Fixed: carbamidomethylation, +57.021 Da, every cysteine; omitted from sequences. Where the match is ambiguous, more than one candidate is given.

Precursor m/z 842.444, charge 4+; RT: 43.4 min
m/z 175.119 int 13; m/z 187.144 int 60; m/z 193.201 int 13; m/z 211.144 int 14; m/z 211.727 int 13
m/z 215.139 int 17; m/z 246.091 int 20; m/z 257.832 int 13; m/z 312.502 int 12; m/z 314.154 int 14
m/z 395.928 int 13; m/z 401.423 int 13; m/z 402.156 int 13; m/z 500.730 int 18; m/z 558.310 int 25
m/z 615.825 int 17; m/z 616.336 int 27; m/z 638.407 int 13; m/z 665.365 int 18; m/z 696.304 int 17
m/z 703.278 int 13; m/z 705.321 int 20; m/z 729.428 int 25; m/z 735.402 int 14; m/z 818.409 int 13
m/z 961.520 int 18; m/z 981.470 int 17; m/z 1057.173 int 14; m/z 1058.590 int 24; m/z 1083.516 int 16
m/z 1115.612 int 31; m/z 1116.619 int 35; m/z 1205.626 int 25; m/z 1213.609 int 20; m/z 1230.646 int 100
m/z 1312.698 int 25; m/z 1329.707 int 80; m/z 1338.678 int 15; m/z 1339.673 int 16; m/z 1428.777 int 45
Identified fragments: 175.119 [y1] | 616.336 [y5] | 729.428 [y6] | 1058.590 [y9] | 1115.612 [y10] | 558.310 [y10(2+)] | 1230.646 [y11] | 615.825 [y11(2+)] | 1329.707 [y12] | 665.365 [y12(2+)] | 1428.777 [y13] | 215.139 [b2] | 1213.609 [y11-NH3] | 1312.698 [y12-NH3] | 187.144 [a2] | 211.144 [int. PL] | 1116.619 [y10 13C]
Call: ITGDTPLFIGFKDDAAYIVVN[Deamidated]GSNKIEVVNR - 0.90
Mods: deamidation on N21 | Explained intensity: 62% | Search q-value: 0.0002 | From protein: Hypothetical lipoprotein (Fjoh_0092, A5FNU6) | Position in protein: 76-106 | Taxon: Flavobacterium johnsoniae | Order not fixed by the main ion series: I1-T2, G3-I18, S23-K25, E27-N30

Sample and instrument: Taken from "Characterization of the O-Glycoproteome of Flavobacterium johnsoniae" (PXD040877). organism=Flavobacterium johnsoniae UW101. Sample details: strain: UW101; extract: SDS-PAGE gel bands, trypsin digest. Protein cleavage by trypsin. These spectra were measured on Orbitrap Fusion Lumos.